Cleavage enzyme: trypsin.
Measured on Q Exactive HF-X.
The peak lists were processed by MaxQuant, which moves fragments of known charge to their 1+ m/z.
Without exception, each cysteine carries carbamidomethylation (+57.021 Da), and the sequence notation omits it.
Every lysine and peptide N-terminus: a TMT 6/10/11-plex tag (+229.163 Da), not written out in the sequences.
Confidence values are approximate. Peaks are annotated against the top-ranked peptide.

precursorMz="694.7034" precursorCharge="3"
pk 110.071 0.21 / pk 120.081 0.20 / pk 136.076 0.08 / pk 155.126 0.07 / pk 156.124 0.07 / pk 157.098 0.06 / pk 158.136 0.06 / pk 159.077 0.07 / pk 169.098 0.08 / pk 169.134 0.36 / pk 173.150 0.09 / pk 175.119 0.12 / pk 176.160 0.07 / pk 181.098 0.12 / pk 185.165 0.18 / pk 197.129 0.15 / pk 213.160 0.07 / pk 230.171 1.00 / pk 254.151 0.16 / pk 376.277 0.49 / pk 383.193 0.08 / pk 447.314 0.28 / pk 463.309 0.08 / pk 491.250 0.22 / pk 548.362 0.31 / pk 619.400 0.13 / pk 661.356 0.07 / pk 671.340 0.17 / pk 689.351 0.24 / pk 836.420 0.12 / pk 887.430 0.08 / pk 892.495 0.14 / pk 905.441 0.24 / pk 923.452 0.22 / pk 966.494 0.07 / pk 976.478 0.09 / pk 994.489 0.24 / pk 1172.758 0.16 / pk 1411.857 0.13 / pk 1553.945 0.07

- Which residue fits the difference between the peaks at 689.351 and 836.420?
  Gap 147.069: phenylalanine (F), residue mass 147.068.

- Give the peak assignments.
  - 376.277: y1
- 447.314: y2
- 548.362: y3
- 619.400: y4
- 892.495: y7
- 491.250: b2
- 689.351: b4
- 836.420: b5
- 923.452: b6
- 994.489: b7
- 671.340: b4-H2O
- 905.441: b6-H2O
- 976.478: b7-H2O
- 661.356: a4
- 966.494: a7
- 157.098: internal VG
- 159.077: internal SA
- 169.098: internal AP
- 169.134: internal PV-CO
- 197.129: internal PV
- 254.151: internal PVG
- 383.193: internal PVGE
- 120.081: Imm-F
- 230.171: tag ion

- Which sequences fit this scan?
  TCPTFSAPVGESATAK, almost certain, 99%

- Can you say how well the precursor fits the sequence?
  The calculated m/z is 694.7029, so the error is +0.7 ppm.

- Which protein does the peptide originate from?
  Fidgetin-like protein 1 (FIGNL1, Q6PIW4), residues 199 to 214.

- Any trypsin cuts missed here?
  Zero.